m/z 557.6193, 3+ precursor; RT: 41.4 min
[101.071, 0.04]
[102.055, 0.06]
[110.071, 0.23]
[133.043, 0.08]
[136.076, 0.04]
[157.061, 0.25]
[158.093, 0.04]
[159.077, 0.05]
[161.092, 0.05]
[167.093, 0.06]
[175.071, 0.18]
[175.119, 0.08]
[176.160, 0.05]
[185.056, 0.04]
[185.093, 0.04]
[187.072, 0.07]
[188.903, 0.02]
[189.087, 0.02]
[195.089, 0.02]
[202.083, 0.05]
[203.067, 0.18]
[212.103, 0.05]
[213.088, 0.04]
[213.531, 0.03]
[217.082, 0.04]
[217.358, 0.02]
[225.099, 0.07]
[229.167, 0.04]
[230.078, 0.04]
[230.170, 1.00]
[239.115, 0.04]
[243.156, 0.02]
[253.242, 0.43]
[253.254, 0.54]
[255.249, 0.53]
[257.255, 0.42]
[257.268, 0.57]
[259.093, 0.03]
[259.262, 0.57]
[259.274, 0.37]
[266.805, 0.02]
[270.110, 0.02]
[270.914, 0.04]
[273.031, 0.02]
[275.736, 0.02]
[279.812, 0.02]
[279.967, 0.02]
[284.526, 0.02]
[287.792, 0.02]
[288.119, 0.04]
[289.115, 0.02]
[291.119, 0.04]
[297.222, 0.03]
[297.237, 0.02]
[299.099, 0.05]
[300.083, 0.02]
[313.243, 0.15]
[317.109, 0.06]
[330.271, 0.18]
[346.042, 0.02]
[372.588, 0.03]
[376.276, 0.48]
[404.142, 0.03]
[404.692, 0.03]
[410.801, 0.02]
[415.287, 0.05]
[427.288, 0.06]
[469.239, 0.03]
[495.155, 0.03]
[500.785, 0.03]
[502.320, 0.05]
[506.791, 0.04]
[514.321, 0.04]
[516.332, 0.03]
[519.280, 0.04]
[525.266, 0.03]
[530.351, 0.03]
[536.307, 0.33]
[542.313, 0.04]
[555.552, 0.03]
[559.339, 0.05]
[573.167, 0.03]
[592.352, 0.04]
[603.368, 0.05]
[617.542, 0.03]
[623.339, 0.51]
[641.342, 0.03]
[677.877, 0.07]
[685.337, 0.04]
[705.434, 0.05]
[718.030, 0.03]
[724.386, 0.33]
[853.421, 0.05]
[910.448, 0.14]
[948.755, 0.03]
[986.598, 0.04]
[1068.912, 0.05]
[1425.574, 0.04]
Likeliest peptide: SDNSK[+229.1629]GETSC[+57.0215]K[+229.1629]
Confidence: 99%
Other candidates: none
Modified residues: a TMT 6/10/11-plex tag on K5, carbamidomethylation on C10 and a TMT 6/10/11-plex tag on K11; Formula: C61[13C]8H117N17[15N]2O26S; Calculated monoisotopic mass: 1669.8347 Da; Precursor error: +0.8 ppm; Explained intensity: 37%; Cleavages seen: 9 of 10; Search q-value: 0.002; Protein: Integrin beta 1 (MGAL_10B078664, A0A8B6HA96); Residues: 179-189; Protein's organism: Mytilus galloprovincialis
Annotated peaks: y1 +K[+229.1629] at 376.276, y2 +C[+57.0215] at 536.307, y3 +S at 623.339, y4 +T at 724.386, y5 +E at 853.421, y6 +G at 910.448, y8++ +SK[+229.1629] at 677.877, b2 +SD at 203.067, b3 +N at 317.109, b4 +S at 404.142, y2-NH3 at 519.280, b2-H2O at 185.056, b3-H2O at 299.099, b3-NH3 at 300.083, a2 at 175.071, a3 at 289.115, internal-GET-H2O at 270.110, internal-GET at 288.119, internal-SK[+229.1629]G at 502.320, internal-NSK[+229.1629] at 559.339, imm. E at 102.055, imm. C(cam) at 133.043, cleaved tag at 230.170

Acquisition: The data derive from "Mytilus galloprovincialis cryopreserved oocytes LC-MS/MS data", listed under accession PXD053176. Sample source (organism): Mytilus galloprovincialis. Conditions of this sample: material: oocytes; multiplexed conditions: seawater control, DMSO 1.5 M, ethylene glycol 1.5 M, each cryoprotectant with flash freezing or monitored slow freezing; fraction: 1. Protease: trypsin. Spectra from LTQ Orbitrap Elite.